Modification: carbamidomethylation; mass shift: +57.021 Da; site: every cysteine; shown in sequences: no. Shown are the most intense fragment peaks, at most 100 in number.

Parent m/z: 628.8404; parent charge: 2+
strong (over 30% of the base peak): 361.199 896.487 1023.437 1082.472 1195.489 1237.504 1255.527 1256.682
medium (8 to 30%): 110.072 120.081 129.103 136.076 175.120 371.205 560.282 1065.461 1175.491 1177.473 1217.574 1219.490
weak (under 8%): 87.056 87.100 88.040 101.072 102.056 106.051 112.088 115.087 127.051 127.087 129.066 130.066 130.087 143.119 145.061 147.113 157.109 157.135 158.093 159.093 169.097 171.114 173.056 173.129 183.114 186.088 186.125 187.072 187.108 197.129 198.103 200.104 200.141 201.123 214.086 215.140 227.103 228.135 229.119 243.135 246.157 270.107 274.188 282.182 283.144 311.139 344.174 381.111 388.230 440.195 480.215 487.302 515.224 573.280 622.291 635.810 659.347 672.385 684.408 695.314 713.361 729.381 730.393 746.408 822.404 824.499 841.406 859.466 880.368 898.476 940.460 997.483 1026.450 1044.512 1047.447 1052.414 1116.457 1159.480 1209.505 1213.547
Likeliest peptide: VSIVERPDWR
Estimated confidence: 99%
Formula: C56H89N17O16
Monoisotopic mass: 1255.6673 Da
Error: -0.9 ppm
Intensity explained: 34%
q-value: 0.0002
Precursor neutral mass: 1255.666 Da
Residues whose order the peaks leave open: V1-S2, I3-E5, P7-D8
Peak identities:
* 175.120 = y1
* 361.199 = y2
* 573.280 = y4
* 729.381 = y5
* 187.108 = b2
* 684.408 = b6
* 896.487 = b8
* 157.109 = y1-18
* 158.093 = y1-17
* 344.174 = y2-17
* 940.460 = y7-17
* 169.097 = b2-18
* 282.182 = b3-18
* 1256.682 = p
* 88.040 = imm. D
* 102.056 = imm. E
* 112.088 = imm. R-17
* 159.093 = imm. W

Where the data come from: Organism: Enterobacter cloacae. Cells treated overnight with probe plus NV716 were bead-lysed, clicked to desthiobiotin-PEG3-azide and enriched on streptavidin. Proteins ran briefly into a NuPAGE gel and were trypsin digested. LC-MS/MS ran on a Q Exactive Plus with HCD, label-free quantification. Sample details: strain: ATCC 23355; material: cell lysate; extract: streptavidin enrichment of click-labelled proteins. Digestion of the proteins employed trypsin. Note that the instrument was Q Exactive Plus. Peaks come from MaxQuant's processed lists, in which most multiply charged fragments are given as 1+.